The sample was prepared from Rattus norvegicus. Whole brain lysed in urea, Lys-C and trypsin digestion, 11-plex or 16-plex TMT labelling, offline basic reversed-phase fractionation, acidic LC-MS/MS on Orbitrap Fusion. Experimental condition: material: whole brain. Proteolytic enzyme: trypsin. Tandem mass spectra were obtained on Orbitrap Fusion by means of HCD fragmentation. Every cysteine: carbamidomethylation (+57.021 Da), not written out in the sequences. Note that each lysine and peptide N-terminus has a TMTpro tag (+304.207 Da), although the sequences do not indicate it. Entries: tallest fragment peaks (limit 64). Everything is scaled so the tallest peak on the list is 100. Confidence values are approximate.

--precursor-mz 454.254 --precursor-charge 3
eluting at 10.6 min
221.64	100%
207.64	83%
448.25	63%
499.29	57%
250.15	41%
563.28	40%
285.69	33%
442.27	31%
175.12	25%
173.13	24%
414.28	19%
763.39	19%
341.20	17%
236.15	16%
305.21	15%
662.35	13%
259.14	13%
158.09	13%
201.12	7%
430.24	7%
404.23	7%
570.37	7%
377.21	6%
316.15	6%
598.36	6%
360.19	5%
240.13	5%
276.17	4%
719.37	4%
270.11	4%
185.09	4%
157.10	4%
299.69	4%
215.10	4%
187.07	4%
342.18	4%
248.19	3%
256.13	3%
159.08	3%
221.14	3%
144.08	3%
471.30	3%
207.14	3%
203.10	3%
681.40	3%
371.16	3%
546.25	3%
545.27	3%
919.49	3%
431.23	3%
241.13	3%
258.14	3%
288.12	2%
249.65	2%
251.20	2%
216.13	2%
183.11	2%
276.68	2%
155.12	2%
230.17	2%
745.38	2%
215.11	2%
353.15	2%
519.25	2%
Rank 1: HGVTVDATTR [firm]
Molecular formula: C51[13C]7H98N16[15N]2O19; Theoretical neutral mass: 1359.7431 Da; Share of listed intensity explained: 76%; Backbone bonds with an ion: 9 of 9; Protein: Ankyrin 1 (Ank1, A0A8I5ZJ94); Taxon: Rattus norvegicus; Observed mass: 1359.740 Da
Identified fragments: 157.10 internal-GV, 158.09 y1-NH3, 159.08 internal-DA-CO, 173.13 internal-VT-CO, 175.12 y1, 183.11 internal-VT-H2O, 185.09 internal-TT-H2O, 187.07 internal-DA, 201.12 internal-VT, 203.10 internal-TT, 215.10 internal-VD, 221.64 b1(2+), 240.13 internal-GVT-H2O, 250.15 b2(2+), 258.14 internal-GVT, 259.14 y2-NH3, 270.11 internal-DAT-H2O, 276.17 y2, 288.12 internal-DAT, 299.69 b3(2+), 305.21 tag ion, 316.15 internal-TVD, 341.20 b4-H2O(2+), 360.19 y3-NH3, 377.21 y3, 414.28 a1, 430.24 y4-H2O, 431.23 y4-NH3, 442.27 b1, 448.25 y4, 471.30 a2, 499.29 b2, 545.27 y5-H2O, 546.25 y5-NH3, 563.28 y5, 570.37 a3, 598.36 b3, 662.35 y6, 681.40 b4-H2O, 745.38 y7-H2O, 763.39 y7, 919.49 y9